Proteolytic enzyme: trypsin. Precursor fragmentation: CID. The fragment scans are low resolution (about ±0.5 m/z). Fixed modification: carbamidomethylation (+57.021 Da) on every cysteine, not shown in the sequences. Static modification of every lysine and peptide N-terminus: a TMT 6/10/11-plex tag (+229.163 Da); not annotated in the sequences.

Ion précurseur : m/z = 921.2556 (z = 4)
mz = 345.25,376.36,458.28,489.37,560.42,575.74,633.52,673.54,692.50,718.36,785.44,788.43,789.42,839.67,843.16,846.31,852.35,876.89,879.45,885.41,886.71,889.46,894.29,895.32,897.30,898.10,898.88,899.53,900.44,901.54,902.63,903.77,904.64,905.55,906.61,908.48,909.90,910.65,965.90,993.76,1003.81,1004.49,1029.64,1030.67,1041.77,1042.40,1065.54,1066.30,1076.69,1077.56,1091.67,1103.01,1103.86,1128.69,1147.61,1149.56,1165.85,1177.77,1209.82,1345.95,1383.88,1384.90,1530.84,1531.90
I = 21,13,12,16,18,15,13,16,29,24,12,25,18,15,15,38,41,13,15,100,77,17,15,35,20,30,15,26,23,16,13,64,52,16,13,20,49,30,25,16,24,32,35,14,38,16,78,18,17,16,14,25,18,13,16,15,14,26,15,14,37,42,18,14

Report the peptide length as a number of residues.
Residues: 27.

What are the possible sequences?
EMGQLIVQSAEDPEKSESHVIQDIALK
Estimated confidence: confident

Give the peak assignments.
885.41: b20^3
1065.54: b25^3
852.35: y19^3 or b19^3
1041.77: b24^3
1383.88: b21^2
1029.64: y7
899.53: y6-NH3
788.43: y5 or b5
965.90: y22^3 or b22^3
718.36: y15^3
1530.84: b12
560.42: y3
1076.69: y15^2
673.54: y4
489.37: y2
1030.67: y7 isotope
1531.90: b12 isotope
1165.85: b17^2
376.36: y1
633.52: y9^2
1128.69: y8 or b8

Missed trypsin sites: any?
1 missed: after K15.

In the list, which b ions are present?
b12, b17, b20, b21, b24 and b25.

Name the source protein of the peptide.
DENN domain-containing protein 10 (DENND10, Q8TCE6), residues 278 to 304.

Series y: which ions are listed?
y1, y2, y3, y4, y7, y9 and y15.